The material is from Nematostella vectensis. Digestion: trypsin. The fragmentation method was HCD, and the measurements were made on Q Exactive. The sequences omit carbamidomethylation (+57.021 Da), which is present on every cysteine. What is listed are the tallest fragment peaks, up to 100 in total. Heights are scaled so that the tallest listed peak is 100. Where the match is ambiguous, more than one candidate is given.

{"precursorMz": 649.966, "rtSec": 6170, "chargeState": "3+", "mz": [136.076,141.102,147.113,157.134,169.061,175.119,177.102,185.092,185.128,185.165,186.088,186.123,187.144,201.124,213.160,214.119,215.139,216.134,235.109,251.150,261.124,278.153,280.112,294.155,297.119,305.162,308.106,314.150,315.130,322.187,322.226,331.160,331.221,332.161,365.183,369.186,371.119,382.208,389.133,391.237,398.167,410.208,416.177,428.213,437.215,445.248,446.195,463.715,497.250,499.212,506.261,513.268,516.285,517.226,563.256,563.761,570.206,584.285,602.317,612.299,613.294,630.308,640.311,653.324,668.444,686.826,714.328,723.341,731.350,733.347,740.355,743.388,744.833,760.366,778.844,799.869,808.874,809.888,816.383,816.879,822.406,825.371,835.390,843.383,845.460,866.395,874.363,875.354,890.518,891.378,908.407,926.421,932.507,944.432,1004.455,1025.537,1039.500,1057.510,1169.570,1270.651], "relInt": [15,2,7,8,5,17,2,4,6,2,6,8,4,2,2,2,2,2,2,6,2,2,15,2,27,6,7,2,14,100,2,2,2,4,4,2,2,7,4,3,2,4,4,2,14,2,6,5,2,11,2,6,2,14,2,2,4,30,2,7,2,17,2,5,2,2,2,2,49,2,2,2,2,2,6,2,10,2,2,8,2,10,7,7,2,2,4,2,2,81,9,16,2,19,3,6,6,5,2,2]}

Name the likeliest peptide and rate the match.
* EGQIKDGDTICFFDFR - 0.99

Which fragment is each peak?
mz,ion
169.06,b2-H2O
175.12,y1
186.09,int(GQ)
187.14,int(TI-CO)
215.14,int(TI)
280.11,int(CF-CO)
297.12,b3-H2O
305.16,y2-NH3
308.11,int(CF)
315.13,b3
322.19,y2
389.13,int(DGDT)
410.21,b4-H2O
416.18,int(KDGD)
428.21,b4
437.22,y3
446.20,y6^2
463.72,b9-H2O^2
570.21,int(CFFD)
584.29,y4
653.32,b6-H2O
714.33,y5-NH3
731.35,y5
808.87,y13-NH3^2
825.37,b8-H2O
843.38,b8
874.36,y6-NH3
891.38,y6
926.42,b9-H2O
944.43,b9
1004.46,y7
1039.50,b10-H2O
1057.51,b10

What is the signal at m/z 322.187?
The identity of the m/z 322.187 peak is y2: the last 2 residues (FR), charge 1+.

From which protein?
2,3-bisphosphoglycerate-independent phosphoglycerate mutase (NEMVEDRAFT_v1g183697, A7RZB7), residues 251 to 266; the same sequence is also encoded elsewhere (other genes: 1).

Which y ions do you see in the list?
y1, y2, y3, y4, y5, y6 and y7.